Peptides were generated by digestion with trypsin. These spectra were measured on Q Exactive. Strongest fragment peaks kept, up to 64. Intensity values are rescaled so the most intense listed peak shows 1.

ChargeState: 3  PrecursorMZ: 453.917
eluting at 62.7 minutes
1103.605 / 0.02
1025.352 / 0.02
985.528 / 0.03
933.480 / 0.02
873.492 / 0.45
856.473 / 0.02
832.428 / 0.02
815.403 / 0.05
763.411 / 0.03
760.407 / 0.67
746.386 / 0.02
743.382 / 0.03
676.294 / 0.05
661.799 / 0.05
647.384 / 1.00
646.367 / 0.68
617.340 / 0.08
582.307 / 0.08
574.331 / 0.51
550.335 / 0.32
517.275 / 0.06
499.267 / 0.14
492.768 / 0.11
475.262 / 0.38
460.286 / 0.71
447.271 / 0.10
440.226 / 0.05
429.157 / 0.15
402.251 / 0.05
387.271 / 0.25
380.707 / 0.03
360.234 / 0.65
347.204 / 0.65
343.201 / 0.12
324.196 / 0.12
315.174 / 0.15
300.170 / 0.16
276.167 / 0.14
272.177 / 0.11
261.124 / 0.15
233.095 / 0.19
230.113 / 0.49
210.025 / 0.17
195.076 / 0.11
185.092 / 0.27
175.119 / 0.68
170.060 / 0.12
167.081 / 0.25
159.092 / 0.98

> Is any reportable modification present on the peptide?
Yes, deamidation on N9.

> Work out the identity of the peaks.
ion	m/z
y1	175.12
y3	360.23
y4	475.26
y5	574.33
y6	760.41
y6^2	380.71
y7	873.49
y6-17	743.38
y7-17	856.47
y8-17^2	492.77
Imm-W	159.09

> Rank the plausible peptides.
SGLTQLWVN[+0.9840]GKR
Estimated confidence: confident, 99%

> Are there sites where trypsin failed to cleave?
The missed-cleavage count is 1, with no cut after K11.

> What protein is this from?
Pentraxin family member (LOC100136583, P79905), residues 127 to 138 (not unique: other genes encoding it, 1).

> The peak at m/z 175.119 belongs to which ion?
m/z 175.119 is y1: the last residue (R), charge 1+.

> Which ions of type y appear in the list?
y1, y3, y4, y5, y6 and y7.